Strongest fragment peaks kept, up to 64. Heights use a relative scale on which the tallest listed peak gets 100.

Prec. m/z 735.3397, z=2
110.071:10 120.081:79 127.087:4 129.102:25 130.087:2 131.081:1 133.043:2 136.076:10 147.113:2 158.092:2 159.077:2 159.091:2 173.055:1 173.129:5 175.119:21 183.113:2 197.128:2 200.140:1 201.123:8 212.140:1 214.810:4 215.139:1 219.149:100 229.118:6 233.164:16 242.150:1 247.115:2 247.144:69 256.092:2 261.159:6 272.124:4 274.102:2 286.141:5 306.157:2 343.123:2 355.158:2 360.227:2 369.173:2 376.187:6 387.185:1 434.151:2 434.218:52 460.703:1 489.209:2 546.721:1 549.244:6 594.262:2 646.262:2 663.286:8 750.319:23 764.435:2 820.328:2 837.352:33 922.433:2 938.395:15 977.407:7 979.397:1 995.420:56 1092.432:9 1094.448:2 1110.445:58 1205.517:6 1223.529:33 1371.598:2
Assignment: VFLDGTSSNDGAMR
Confidence in the match: very strong, 99%
Competing matches: none close
Modifications: none
Formula: C60H96N18O23S
Bonds covered: 11 of 13
Protein match: SAM-dependent MTase RsmB/NOP-type domain-containing protein (DPMN_169396, A0A9D4IC68)
Protein positions: 257-270
Measured neutral mass: 1468.665 Da
Ions assigned:
m/z 120.081: imm(F)
m/z 131.081: internal GT-CO
m/z 158.092: y1-NH3
m/z 159.077: internal GT
m/z 173.055: internal DG
m/z 175.119: y1
m/z 201.123: internal LD-CO
m/z 219.149: a2
m/z 229.118: internal LD
m/z 233.164: internal FL-CO
m/z 247.144: b2
m/z 256.092: internal DGT-H2O
m/z 261.159: internal FL
m/z 274.102: internal DGT
m/z 286.141: internal LDG
m/z 306.157: y2
m/z 360.227: b3
m/z 376.187: internal FLD
m/z 387.185: internal LDGT
m/z 434.218: y4
m/z 489.209: y10-H2O++
m/z 546.721: y11-H2O++
m/z 549.244: y5
m/z 646.262: y6-NH3
m/z 663.286: y6
m/z 750.319: y7
m/z 820.328: y8-NH3
m/z 837.352: y8
m/z 938.395: y9
m/z 977.407: y10-H2O
m/z 995.420: y10
m/z 1092.432: y11-H2O
m/z 1110.445: y11
m/z 1205.517: y12-H2O
m/z 1223.529: y12

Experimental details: The biological source of the sample is Dreissena polymorpha. Peptides were generated by digestion with trypsin. Acquisition was done on Q Exactive.